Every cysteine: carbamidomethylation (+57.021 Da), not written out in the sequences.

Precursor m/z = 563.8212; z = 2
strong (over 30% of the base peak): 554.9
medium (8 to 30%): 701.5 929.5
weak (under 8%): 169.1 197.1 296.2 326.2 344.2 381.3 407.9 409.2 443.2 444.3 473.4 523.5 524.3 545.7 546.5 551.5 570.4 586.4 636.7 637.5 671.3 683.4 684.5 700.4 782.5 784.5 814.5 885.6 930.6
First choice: QLAIDLFGNK[+8.0142]
Match confidence: 0.99
Could also be: none found
Modified residues: a heavy SILAC label on K10
Calculated mass: 1125.6274 Da
Source protein: ATP-dependent Clp protease ATP-binding subunit ClpL (clpL, Q99R88)
Position in protein: 469-478
Organism: Staphylococcus aureus
Residues whose order the peaks leave open: Q1-L2, G8-K10
Annotated peaks:
- parent-H2O^2, 554.9
- y(6), 701.5
- y(8), 885.6
- y(6)-H2O, 683.4
- y(4), 473.4
- y(8)^2, 443.2
- b(4)-NH3, 409.2
- y(5), 586.4
- y(7), 814.5
- b(5)-NH3, 524.3
- b(6)-NH3, 637.5
- y(3), 326.2
- b(7)-NH3, 784.5
- b(3)-NH3, 296.2

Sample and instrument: The sample comes from Staphylococcus aureus subsp. aureus str. Newman. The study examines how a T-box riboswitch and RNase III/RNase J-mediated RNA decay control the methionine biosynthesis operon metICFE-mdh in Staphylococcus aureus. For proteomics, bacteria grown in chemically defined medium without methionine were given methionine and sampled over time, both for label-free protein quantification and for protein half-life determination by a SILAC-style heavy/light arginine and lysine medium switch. Protease used: trypsin. Acquired with CID fragmentation. Expect fragment mass errors of up to 0.5 m/z.